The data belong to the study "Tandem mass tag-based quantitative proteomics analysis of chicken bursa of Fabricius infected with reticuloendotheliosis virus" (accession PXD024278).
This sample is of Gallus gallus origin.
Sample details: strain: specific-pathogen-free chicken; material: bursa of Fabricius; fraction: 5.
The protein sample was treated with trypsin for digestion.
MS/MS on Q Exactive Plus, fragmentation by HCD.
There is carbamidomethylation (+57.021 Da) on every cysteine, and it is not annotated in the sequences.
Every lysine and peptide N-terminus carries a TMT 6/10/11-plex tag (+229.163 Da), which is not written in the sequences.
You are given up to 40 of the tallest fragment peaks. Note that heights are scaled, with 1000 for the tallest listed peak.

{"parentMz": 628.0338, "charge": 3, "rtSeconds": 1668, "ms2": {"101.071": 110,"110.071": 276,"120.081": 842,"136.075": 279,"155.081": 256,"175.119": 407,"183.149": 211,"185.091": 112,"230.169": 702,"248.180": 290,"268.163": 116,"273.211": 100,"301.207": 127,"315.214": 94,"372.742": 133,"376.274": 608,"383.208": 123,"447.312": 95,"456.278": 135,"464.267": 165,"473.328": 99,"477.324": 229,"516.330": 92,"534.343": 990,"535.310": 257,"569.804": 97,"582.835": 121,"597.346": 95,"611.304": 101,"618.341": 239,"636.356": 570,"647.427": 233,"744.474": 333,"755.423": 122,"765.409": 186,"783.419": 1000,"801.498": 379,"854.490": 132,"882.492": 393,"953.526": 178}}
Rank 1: AYATFVAQGPLGTK
Estimated confidence: high
Modifications: only the fixed ones
Chemical formula: C82[13C]8H142N18[15N]2O23
Monoisotopic mass: 1881.0766 Da
Matched intensity: 82%
Cleavages seen: 13 of 13
Source protein: Acyl-coenzyme A thioesterase 11 (ACOT11, A0A8V1A396)
Location: 214-227
Taxon: Gallus gallus
Neutral mass: 1881.080 Da
Residues whose order the peaks leave open: none
Labelled peaks: 101.071 [Q immonium] | 120.081 [F immonium] | 136.075 [Y immonium] | 155.081 [internal GP] | 230.169 [cleaved tag] | 268.163 [internal GPL] | 273.211 [a1] | 301.207 [b1] | 315.214 [y4-18^2+] | 372.742 [y5^2+] | 376.274 [y1] | 456.278 [y7-18^2+] | 464.267 [b2] | 477.324 [y2] | 516.330 [y3-18] | 534.343 [y3] | 535.310 [b3] | 618.341 [b4-18] | 636.356 [b4] | 647.427 [y4] | 744.474 [y5] | 755.423 [a5] | 765.409 [b5-18] | 783.419 [b5] | 801.498 [y6] | 854.490 [a6] | 882.492 [b6] | 953.526 [b7]